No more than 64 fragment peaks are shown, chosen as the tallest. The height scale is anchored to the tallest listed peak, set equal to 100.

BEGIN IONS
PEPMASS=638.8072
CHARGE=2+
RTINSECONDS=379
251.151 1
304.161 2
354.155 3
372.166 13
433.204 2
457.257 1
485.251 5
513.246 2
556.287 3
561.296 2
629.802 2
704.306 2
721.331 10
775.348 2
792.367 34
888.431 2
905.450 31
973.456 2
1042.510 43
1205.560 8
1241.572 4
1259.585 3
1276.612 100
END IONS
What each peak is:
304.16 → y2 +ER
433.20 → y3 +E
561.30 → y4 +K
721.33 → y5 +C[+57.0215]
792.37 → y6 +A
905.45 → y7 +L
1042.51 → y8 +H
372.17 → b3 +AYH
485.25 → b4 +L
556.29 → b5 +A
973.46 → b8 +C[+57.0215]KE
704.31 → y5-NH3
888.43 → y7-NH3
513.25 → y8-NH3 2+
354.16 → b3-H2O
457.26 → a4
629.80 → prec-H2O 2+
1276.61 → prec
251.15 → int HL
Rank 1: AYHLAC[+57.0215]KEER, high, 99%
PTMs: carbamidomethylation on C6
Molecular formula: C54H85N17O17S
Precursor mass error: -2.5 ppm
Intensity explained: 94%
Bonds covered: 7 of 9
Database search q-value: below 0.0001
Taxon: Mus musculus
Order not fixed by the main ion series: A1-Y2, E9-R10

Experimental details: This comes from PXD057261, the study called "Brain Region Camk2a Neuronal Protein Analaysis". The sample originates from Mus musculus. The sample: extract: BONCAT-labelled protein enrichment (DBCO beads). The protein sample was treated with trypsin for digestion. The instrument was timsTOF Pro.